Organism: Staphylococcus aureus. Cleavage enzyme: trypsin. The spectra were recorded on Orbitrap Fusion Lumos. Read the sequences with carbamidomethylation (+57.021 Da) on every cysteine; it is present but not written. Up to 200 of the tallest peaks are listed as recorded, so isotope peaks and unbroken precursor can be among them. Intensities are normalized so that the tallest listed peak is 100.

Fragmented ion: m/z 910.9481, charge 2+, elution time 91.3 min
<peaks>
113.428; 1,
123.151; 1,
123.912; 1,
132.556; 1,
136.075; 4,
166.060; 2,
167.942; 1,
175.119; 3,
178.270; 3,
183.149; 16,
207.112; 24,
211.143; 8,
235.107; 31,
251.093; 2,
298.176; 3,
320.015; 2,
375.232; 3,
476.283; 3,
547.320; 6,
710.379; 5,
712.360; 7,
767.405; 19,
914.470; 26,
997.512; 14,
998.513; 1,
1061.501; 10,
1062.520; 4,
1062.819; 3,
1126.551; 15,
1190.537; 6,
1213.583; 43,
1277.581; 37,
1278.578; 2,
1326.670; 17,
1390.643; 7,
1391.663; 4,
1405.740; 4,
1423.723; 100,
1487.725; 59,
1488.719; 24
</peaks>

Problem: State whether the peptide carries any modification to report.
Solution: Yes. To be listed: oxidation on M8.

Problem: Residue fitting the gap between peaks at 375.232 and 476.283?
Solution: The separation is 101.051, consistent with threonine (T) at residue mass 101.048.

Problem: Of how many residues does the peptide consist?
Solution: The peptide is 16 residues long.

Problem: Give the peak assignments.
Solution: immonium Y 136.075, y1 175.119, internal PL-CO 183.149, a2 207.112, internal PL 211.143, b2 235.107, internal PLS 298.176, y3 375.232, y4 476.283, y5 547.320, y6 710.379, y7 767.405, y8 914.470, y9-CH4SO 997.512, y9-CH4SO isotope 998.513, y9 1061.501, y10-CH4SO 1126.551, y10 1190.537, y11-CH4SO 1213.583, y11 1277.581, y11 isotope 1278.578, y12-CH4SO 1326.670, y12 1390.643, y13-CH4SO 1423.723, y13 1487.725, y13 isotope 1488.719

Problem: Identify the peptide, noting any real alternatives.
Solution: AYVPLSEM(ox)FGYATSLR (99%)

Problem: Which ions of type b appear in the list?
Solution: b2.